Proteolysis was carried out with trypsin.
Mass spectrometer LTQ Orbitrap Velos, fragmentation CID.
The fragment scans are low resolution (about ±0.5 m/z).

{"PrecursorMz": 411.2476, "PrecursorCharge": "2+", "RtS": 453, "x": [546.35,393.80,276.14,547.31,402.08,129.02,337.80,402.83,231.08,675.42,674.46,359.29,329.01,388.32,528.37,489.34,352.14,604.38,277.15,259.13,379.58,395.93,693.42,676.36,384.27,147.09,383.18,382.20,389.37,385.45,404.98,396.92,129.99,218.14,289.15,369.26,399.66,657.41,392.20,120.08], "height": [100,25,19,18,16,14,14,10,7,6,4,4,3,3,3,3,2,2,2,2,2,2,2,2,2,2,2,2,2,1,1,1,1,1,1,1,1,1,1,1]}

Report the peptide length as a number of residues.
Number of residues: 8.

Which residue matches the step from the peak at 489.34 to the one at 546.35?
The gap amounts to 57.01; the matching residue is glycine (G) at residue mass 57.02.

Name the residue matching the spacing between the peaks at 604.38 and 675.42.
The gap comes to 71.04. The residue that fits is alanine (A), residue mass 71.04.

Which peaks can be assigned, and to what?
388.32: y4, 489.34: y5, 546.35: y6, 674.46: y7, 337.80: y7++, 276.14: b2, 604.38: b6, 675.42: b7, 129.02: y1-H2O, 528.37: y6-H2O, 402.08: parent-H2O++, 547.31: y6 iso1, 676.36: b7 iso1

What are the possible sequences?
FKGTVAAK (very high, 99%)

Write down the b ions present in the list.
b2, b6 and b7.

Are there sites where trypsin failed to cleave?
Yes: after K2 (1 in all).

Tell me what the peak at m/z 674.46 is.
The ion at m/z 674.46 is y7, corresponding to the last 7 residues (KGTVAAK), charge 1+.